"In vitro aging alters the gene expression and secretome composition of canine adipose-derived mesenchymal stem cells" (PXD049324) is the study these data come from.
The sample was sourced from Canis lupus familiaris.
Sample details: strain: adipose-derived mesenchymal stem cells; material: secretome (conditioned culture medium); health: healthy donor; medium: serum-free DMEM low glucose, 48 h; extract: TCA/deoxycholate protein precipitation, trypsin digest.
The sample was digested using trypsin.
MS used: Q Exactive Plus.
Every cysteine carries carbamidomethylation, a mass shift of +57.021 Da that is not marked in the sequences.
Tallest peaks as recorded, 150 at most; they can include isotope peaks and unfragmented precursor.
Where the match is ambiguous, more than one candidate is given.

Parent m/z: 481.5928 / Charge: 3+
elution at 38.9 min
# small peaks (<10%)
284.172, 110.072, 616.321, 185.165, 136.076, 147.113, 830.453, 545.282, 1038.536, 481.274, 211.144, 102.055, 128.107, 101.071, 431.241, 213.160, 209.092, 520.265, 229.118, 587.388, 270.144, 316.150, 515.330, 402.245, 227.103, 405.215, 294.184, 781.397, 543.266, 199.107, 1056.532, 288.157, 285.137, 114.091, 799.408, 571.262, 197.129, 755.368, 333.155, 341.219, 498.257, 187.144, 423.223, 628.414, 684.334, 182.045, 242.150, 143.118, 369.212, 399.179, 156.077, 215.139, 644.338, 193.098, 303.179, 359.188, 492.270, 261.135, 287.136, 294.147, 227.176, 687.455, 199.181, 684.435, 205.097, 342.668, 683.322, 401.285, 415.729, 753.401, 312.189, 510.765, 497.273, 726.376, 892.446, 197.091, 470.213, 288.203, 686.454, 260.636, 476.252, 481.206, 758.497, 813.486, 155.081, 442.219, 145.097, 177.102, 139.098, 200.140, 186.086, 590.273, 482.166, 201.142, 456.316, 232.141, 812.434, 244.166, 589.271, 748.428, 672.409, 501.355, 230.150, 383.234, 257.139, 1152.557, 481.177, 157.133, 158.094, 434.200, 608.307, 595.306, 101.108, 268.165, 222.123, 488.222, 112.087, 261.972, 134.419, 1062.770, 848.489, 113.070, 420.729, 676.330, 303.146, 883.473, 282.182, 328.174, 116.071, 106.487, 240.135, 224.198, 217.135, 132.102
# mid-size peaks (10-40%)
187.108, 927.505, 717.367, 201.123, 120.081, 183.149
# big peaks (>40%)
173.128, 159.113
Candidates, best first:
- SLSVEPLTANFHK: 99%
Mods: none
Precursor mass error: +0.0 ppm
Share of listed intensity explained: 72%
Bond coverage: 10 of 12
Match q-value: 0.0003
Precursor neutral mass: 1441.757 Da
Peak identities:
imm(K): 101.108
imm(E): 102.055
imm(H): 110.072
imm(F): 120.081
y1+: 147.113
int. AN-CO: 158.094
int. SV-CO: 159.113
a2+: 173.128
int. PL-CO: 183.149
int. AN: 186.086
int. SV: 187.108
int. LT-CO: 187.144
int. LT-H2O: 197.129
int. EP-CO: 199.107
b2+: 201.123
int. EP-H2O: 209.092
int. PL: 211.144
int. LT: 215.139
int. EP: 227.103
int. VE: 229.118
int. FH-CO: 257.139
b3-H2O+: 270.144
y2+: 284.172
int. FH: 285.137
int. TAN: 287.136
b3+: 288.157
int. SVE: 316.150
int. ANF: 333.155
y6++: 359.188
b4-H2O+: 369.212
int. NFH: 399.179
y7++: 415.729
y3+: 431.241
int. ANFH: 470.213
int. PLTAN: 497.273
b5-H2O+: 498.257
y9-NH3++: 520.265
y4+: 545.282
b6-H2O+: 595.306
y5+: 616.321
int. PLTANF: 644.338
y6+: 717.367
y7-H2O+: 812.434
y7+: 830.453
y8+: 927.505
y9-H2O+: 1038.536